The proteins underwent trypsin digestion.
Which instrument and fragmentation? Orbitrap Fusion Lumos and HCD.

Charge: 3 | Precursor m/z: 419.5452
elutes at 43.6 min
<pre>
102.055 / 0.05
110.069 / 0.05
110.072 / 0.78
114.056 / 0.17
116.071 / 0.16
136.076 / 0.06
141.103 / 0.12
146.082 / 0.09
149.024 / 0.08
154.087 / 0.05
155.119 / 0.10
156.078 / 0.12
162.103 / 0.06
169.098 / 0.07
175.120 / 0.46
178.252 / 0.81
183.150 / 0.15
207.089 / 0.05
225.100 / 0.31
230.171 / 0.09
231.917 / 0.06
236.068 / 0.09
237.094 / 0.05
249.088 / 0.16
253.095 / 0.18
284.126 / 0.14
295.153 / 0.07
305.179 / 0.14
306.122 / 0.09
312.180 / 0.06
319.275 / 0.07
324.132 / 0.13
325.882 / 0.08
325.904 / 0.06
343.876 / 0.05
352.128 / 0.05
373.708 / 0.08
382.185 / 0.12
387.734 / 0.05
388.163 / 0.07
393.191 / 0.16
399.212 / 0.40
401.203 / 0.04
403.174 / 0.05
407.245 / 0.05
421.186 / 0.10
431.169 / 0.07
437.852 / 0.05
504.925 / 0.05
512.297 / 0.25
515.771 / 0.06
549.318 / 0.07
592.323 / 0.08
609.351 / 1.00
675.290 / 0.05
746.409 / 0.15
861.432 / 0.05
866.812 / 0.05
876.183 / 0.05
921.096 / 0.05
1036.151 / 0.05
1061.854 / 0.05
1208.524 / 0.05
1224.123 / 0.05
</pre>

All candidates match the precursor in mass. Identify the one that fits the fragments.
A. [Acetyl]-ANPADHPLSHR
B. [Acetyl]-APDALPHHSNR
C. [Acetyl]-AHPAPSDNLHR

[Acetyl]-ANPADHPLSHR, candidate A.

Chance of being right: 99%
Interpreted peaks: 609.351 [y(5)]; 110.072 [imm(H)]; 175.120 [y(1)]; 399.212 [y(3)]; 225.100 [internal SH]; 512.297 [y(4)]; 253.095 [internal DH]; 114.056 [b(1)]; 746.409 [y(6)]; 305.179 [y(5)^2+]; 284.126 [internal PAD]; 324.132 [internal ADH]; 141.103 [internal PA-28]; 382.185 [y(3)-17]; 421.186 [internal PADH]; 592.323 [y(5)-17]; 373.708 [y(6)^2+]; 169.098 [internal PA]; 295.153 [y(2)-17]; 312.180 [y(2)]; 861.432 [y(7)]; 207.089 [internal SH-18]